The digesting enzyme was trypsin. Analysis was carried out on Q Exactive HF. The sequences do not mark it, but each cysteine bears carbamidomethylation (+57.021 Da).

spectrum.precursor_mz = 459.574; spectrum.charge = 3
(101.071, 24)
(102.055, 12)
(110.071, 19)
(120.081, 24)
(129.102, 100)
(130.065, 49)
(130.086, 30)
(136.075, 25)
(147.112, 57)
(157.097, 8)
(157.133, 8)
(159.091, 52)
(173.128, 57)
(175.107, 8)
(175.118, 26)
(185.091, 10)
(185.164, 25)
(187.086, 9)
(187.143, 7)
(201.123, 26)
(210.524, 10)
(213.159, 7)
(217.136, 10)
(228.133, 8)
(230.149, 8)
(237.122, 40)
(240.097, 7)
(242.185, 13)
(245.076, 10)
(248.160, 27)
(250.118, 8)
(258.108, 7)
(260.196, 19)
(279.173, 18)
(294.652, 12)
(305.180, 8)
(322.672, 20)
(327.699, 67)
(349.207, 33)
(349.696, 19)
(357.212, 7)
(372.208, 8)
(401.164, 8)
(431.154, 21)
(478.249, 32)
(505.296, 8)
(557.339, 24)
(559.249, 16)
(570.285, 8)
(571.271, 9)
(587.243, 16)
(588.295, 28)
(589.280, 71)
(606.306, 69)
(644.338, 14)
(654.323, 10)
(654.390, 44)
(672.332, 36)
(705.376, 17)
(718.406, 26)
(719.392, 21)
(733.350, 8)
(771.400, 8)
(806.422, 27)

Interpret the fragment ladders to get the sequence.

With m/z 459.574 and charge 3+, the precursor has a neutral mass of 1375.700 Da.

y series, C-terminal end first, starting from the mass of water plus a proton (19.018):
y1 147.112: +128.094 = K
y2 248.160: +101.048 = T
y3 349.207: +101.047 = T
y4 478.249: +129.042 = E
y5 606.306: +128.057 = Q
y6 705.376: +99.070 = V
Subtract the last y ion from the whole peptide (MH+): 671.33 = residues left unassigned

For the b series, read from the N-terminus and start from a proton (1.007):
b2 242.185: +241.178 = a gap, perhaps K + L/I
b3 357.212: +115.027 = D
b5 672.332: +315.120 = a gap, perhaps E + W
b6 771.400: +99.068 = V

So far the sequence reads [gap 241.178]D[gap 315.120]VQETTK, with masses in place of the unread parts.

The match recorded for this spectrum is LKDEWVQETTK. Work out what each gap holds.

The gap of 241.178 is LK, calculated 241.179.
The gap of 315.120 is EW, calculated 315.122.
The peptide's calculated mass is 1375.698 Da.

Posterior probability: 99%
Fragment annotation: 147.112 = y1, 248.160 = y2, 349.207 = y3, 175.107 = y3++, 478.249 = y4, 606.306 = y5, 705.376 = y6, 242.185 = b2, 357.212 = b3, 672.332 = b5, 771.400 = b6, 129.102 = y1-H2O, 130.086 = y1-NH3, 230.149 = y2-H2O, 588.295 = y5-H2O, 589.280 = y5-NH3, 294.652 = y5-H2O++, 654.323 = b5-H2O, 644.338 = a5, 431.154 = int(DEW), 559.249 = int(KDEW), 101.071 = Q immonium, 102.055 = E immonium, 159.091 = W immonium